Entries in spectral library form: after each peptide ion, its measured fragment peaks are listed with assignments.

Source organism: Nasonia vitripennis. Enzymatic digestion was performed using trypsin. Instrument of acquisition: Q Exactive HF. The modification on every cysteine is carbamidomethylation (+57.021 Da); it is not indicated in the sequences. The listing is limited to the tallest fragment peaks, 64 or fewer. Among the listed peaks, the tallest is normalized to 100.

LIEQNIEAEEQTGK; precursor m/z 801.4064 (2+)
129.0660 (10); 129.1024 (27) = y1-H2O; 130.0859 (7) = y1-NH3; 136.0753 (8); 147.0759 (7); 147.1125 (13) = y1; 175.1194 (10); 199.1805 (100) = a2;
200.1395 (6) = internal NI-CO; 204.1337 (13) = y2; 223.1551 (19); 227.1753 (53) = b2; 228.1341 (7) = internal NI; 240.0976 (23) = internal EQ-H2O; 243.1075 (7) = internal QN; 243.1340 (11) = internal IE;
251.1502 (25); 258.1089 (18) = internal EQ; 305.1807 (20) = y3; 332.2065 (11); 350.2189 (12); 354.1392 (24) = internal EQN-H2O; 356.2237 (13); 371.1946 (9) = internal IEQ;
372.1499 (12) = internal EQN; 407.2342 (6); 416.2137 (8) = y4-NH3; 422.2037 (6); 433.2402 (17) = y4; 439.2290 (13); 440.2177 (6); 467.2228 (13);
468.2130 (7); 484.2763 (7) = b4; 485.2323 (13) = internal IEQN; 515.2789 (6); 544.2722 (7) = y5-H2O; 552.2649 (8); 553.2950 (6); 562.2839 (23) = y5;
570.3073 (8); 581.2949 (13) = b5-NH3; 598.3243 (13) = b5; 614.7953 (8) = y11-H2O++; 685.3307 (12); 691.3251 (28) = y6; 694.3728 (6) = b6-NH3; 711.4048 (8) = b6;
762.3631 (59) = y7; 784.3914 (8); 792.4005 (6) = precursor-H2O++; 873.3917 (18) = y8-H2O; 890.4783 (8); 891.4042 (100) = y8; 1004.4893 (40) = y9; 1100.5251 (6) = y10-H2O;
1101.5127 (6) = y10-NH3; 1118.5300 (52) = y10; 1215.5833 (6); 1229.5627 (16) = y11-NH3; 1246.5897 (20) = y11; 1340.6033 (7); 1357.6102 (9) = y12-H2O; 1375.6344 (42) = y12
Posterior probability: 99%

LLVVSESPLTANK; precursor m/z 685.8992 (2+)
101.0711 (12); 102.0553 (8) = immonium E; 110.0713 (12); 120.0806 (18); 129.1017 (34) = y1-H2O; 136.0753 (27); 140.0701 (9); 147.1123 (17) = y1;
157.1331 (14); 171.1129 (8); 171.1485 (16); 175.1187 (16); 180.1014 (12); 185.0917 (11); 185.1275 (11); 187.0710 (21);
187.1436 (22); 197.1279 (7); 199.1801 (54) = a2; 201.1234 (19); 203.1011 (14); 213.0864 (33); 215.1395 (20); 227.1747 (100) = b2;
229.1181 (9); 231.0963 (18); 235.1430 (8); 243.1339 (10); 244.0952 (8); 255.1447 (8); 261.1551 (7) = y2; 272.1707 (26);
280.1642 (9) = internal SPL-H2O; 298.1758 (15) = internal SPL; 300.1546 (17); 308.1593 (11); 326.1733 (16); 326.2431 (39) = b3; 383.1896 (13); 428.2492 (12);
433.2398 (8) = y4; 435.2357 (19); 512.2316 (11); 548.2673 (13); 584.2801 (8); 598.2979 (36); 643.3790 (21) = y6; 695.3325 (15);
696.3452 (13); 721.3517 (8); 727.3413 (38); 730.4103 (16) = y7; 794.8850 (8); 795.4058 (10); 840.4230 (55); 859.4291 (19);
942.4703 (8); 946.4839 (61) = y9; 969.4651 (15); 1026.4866 (81); 1045.5544 (53) = y10; 1057.4966 (9); 1139.5726 (20); 1144.6174 (28) = y11
Posterior probability: 99%

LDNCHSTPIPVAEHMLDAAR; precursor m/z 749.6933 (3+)
169.1332 (19) = internal PV-CO; 175.1187 (17) = y1; 183.1484 (14) = internal PI-CO; 197.1282 (16) = internal PV; 203.1209 (10); 211.1429 (8) = internal PI; 229.1166 (8) = b2; 231.1141 (6);
268.1275 (6); 268.1633 (14) = internal PVA; 317.1924 (41) = y3; 397.2066 (11) = internal PVAE; 407.2045 (31) = y7++; 432.2195 (11) = y4; 441.1787 (7); 449.1921 (7);
454.1914 (10) = b8-H2O++; 463.1939 (8) = b8++; 503.1871 (7) = b4; 505.7361 (8); 507.2452 (21) = y9++; 534.2620 (6) = internal PVAEH; 545.3025 (35) = y5; 568.2600 (12) = b10++;
605.3041 (100) = y11++; 612.2543 (14) = a5; 640.2477 (14) = b5; 673.9828 (8); 676.3420 (58) = y6; 679.3891 (6); 680.3982 (8); 710.3802 (12) = y13++;
710.8732 (12); 712.3308 (8); 727.2795 (13) = b6; 740.8696 (8); 743.6812 (8) = precursor-H2O+++; 747.3780 (15); 760.8883 (8) = y14++; 786.3652 (12) = b14++;
795.4525 (9); 804.4081 (8) = y15++; 810.3182 (21) = b7-H2O; 813.4030 (50) = y7; 828.3285 (37) = b7; 872.9453 (12) = y16++; 893.4152 (7); 907.4019 (16);
925.3831 (8) = b8; 938.9970 (6); 940.0010 (8); 942.4392 (39) = y8; 966.4371 (7); 1010.4749 (10) = a9; 1013.4807 (54) = y9; 1020.4745 (13);
1036.4965 (9); 1038.4644 (69) = b9; 1041.4890 (12); 1112.5454 (16) = y10; 1209.6003 (80) = y11; 1234.5730 (8) = b11; 1305.6110 (7) = b12; 1434.6646 (16) = b13
Posterior probability: 99%

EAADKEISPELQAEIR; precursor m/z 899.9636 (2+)
129.1021 (26); 147.1124 (3); 171.1128 (3); 173.0926 (3) = a2; 175.1187 (11) = y1; 201.0867 (5) = b2; 226.1186 (11); 240.1333 (3);
244.1286 (12) = a3; 254.1134 (5) = b3-H2O; 288.2026 (13) = y2; 297.1554 (6); 300.1550 (4); 315.1655 (4) = internal ADK; 323.1343 (3); 341.1449 (3);
355.1614 (3) = internal DKE-H2O; 369.1393 (7) = b4-H2O; 371.2301 (3) = internal KEI; 373.1724 (3) = internal DKE; 387.1499 (9) = b4; 417.2422 (3) = y3; 444.2060 (3) = internal ADKE; 458.2596 (3) = internal KEIS;
479.2205 (3); 486.2538 (3) = internal DKEI; 488.2835 (6) = y4; 497.2335 (4) = b5-H2O; 515.2461 (11) = b5; 557.2914 (4); 608.2648 (6); 616.3488 (6);
626.2769 (28) = b6-H2O; 644.2872 (34) = b6; 706.8897 (18) = y12++; 711.3644 (3); 729.4197 (10) = y6; 739.3612 (11) = b7-H2O; 757.3714 (26) = b7; 764.4052 (6) = y13++;
799.3761 (2); 799.9258 (7) = y14++; 801.4466 (3); 808.3807 (3); 826.3956 (8) = b8-H2O; 835.4462 (4) = y15++; 844.4027 (15) = b8; 847.9303 (3);
858.4661 (3) = y7; 866.9508 (3); 868.4426 (3); 881.9488 (3); 882.4531 (4); 890.9572 (50) = precursor-H2O++; 955.5197 (75) = y8; 1042.5515 (100) = y9;
1134.5856 (4); 1144.5811 (5); 1155.6356 (59) = y10; 1266.6677 (4) = y11-H2O; 1272.6730 (3); 1284.6787 (49) = y11; 1412.7740 (6) = y12; 1527.8195 (3)
Posterior probability: 99%

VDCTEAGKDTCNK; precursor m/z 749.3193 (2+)
129.1023 (47) = y1-H2O; 130.0860 (15) = y1-NH3; 133.0432 (56) = immonium C(cam); 147.1121 (28) = y1; 169.0973 (7); 187.1066 (15) = a2; 215.1025 (31) = b2; 216.1327 (7);
226.1182 (5); 232.1279 (7); 234.1439 (6); 261.1551 (33) = y2; 262.0856 (20) = internal CT; 276.0650 (16) = internal DC; 284.1241 (8) = internal TEA-H2O; 286.1013 (6);
302.1344 (5) = internal TEA; 305.1809 (6); 347.1367 (5) = a3; 367.1599 (8); 373.1176 (6) = internal CTE-H2O; 375.1332 (38) = b3; 385.1711 (27); 391.1270 (16) = internal CTE;
421.1851 (15) = y3; 476.1766 (6) = b4; 488.1438 (6); 506.1535 (8) = internal DCTE; 522.2341 (58) = y4; 562.2498 (14) = y10++; 587.2106 (7) = b5-H2O; 605.2194 (13) = b5;
633.2623 (17) = y11-H2O++; 633.7600 (19) = y11-NH3++; 637.2626 (38) = y5; 642.1587 (6); 642.2704 (100) = y11++; 650.7810 (6); 676.2497 (17) = b6; 677.8199 (17);
686.3074 (5); 690.7798 (5) = y12-H2O++; 699.7832 (75) = y12++; 709.3294 (21); 709.8190 (38); 718.3311 (19); 739.3691 (7); 740.3046 (24) = precursor-H2O++;
741.3225 (43); 765.3470 (19) = y6; 777.4476 (5); 805.3481 (8) = y7-NH3; 822.3753 (90) = y7; 876.3800 (19) = y8-NH3; 893.4139 (100) = y8; 895.4092 (6);
976.4076 (25) = b9; 977.3987 (8); 1004.4393 (14) = y9-H2O; 1022.4548 (58) = y9; 1106.4808 (6) = y10-NH3; 1123.5093 (60) = y10; 1283.5270 (13) = y11; 1351.5105 (7) = b12
Posterior probability: 99%